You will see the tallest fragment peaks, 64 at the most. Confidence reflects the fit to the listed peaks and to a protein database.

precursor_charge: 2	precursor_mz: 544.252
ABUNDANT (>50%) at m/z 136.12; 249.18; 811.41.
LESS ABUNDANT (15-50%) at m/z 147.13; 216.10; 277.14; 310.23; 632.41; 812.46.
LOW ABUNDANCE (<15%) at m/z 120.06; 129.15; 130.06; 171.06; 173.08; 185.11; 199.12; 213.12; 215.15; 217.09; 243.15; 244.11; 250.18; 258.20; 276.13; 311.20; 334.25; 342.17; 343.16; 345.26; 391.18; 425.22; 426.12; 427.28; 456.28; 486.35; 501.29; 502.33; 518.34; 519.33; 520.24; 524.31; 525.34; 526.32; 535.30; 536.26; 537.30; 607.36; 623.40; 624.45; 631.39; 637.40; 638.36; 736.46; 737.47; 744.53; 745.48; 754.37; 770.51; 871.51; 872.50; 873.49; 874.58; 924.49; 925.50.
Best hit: YLGFSEDEK
Probability: 99%
Calculated mass: 1086.4870 Da | Bond coverage: 7 of 8 | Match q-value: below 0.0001 | Protein: DUF2299 domain-containing protein (Nmar_0791, A9A5H6) | Protein positions: 73-81 | Organism: Nitrosopumilus maritimus | Neutral mass: 1086.489 Da | Residues whose order the peaks leave open: S5-E6
Peak annotations: 811.41 y7; 249.18 a2; 147.13 y1; 277.14 b2; 607.36 y5; 129.15 y1-H2O; 924.49 y8; 736.46 y6-H2O; 276.13 y2; 925.50 y8 isotope; 258.20 y2-H2O; 754.37 y6; 535.30 precursor-H2O++; 391.18 y3; 120.06 immonium F; 334.25 b3

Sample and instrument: Organism(s): Nitrosopumilus maritimus SCM1. Conditions of this sample: strain: SCM1; material: whole cells; medium: trace metal clean medium with 1 mM ammonia. The peptides come from proteins digested with trypsin. The instrument was Orbitrap Fusion. Fragment m/z values are accurate only to about 0.5.